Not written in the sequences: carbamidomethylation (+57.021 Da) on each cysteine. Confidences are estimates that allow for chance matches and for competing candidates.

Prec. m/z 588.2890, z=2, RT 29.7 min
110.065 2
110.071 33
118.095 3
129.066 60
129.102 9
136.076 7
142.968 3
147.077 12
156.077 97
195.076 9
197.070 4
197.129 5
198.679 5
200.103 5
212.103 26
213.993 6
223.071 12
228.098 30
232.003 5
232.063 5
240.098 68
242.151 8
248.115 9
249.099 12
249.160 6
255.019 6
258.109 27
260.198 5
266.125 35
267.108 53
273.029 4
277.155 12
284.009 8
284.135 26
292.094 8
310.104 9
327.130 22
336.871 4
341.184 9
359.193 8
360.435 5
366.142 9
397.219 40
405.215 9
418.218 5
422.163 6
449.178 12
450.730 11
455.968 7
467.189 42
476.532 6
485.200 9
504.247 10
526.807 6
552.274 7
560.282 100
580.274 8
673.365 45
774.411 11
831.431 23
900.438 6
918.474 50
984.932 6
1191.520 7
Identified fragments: y1 +H 156.077, y2 +Q 284.135, y3 +L 397.219, y4 +Y 560.282, y5 +I 673.365, y6 +T 774.411, y7 +G 831.431, y8 +S 918.474, b2 +EQ 258.109, y2-H2O 266.125, y2-NH3 267.108, y8-H2O(2+) 450.730, b2-H2O 240.098, b3-H2O 327.130, b5-H2O 485.200, internal-LQ 242.151, internal-IY-CO 249.160, internal-IY 277.155, internal-SGTI 359.193, internal-YLQ 405.215, imm(H) 110.071, imm(Y) 136.076
Ranking:
1) EQSGTIYLQH: very strong
Modified residues: none | Formula: C51H78N14O18 | Theoretical neutral mass: 1174.5619 Da | Precursor mass error: +1.4 ppm | Intensity explained: 63% | Backbone bonds with an ion: 8 of 9 | Protein match: Nuclear pore glycoprotein p62 (NUP62, P37198) | Position in protein: 416-425 | Protein's organism: Homo sapiens | Precursor neutral mass: 1174.563 Da | Residues the ladder does not order: E1-Q2

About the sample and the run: Sample source (organism): Homo sapiens. The spectra were recorded with HCD fragmentation.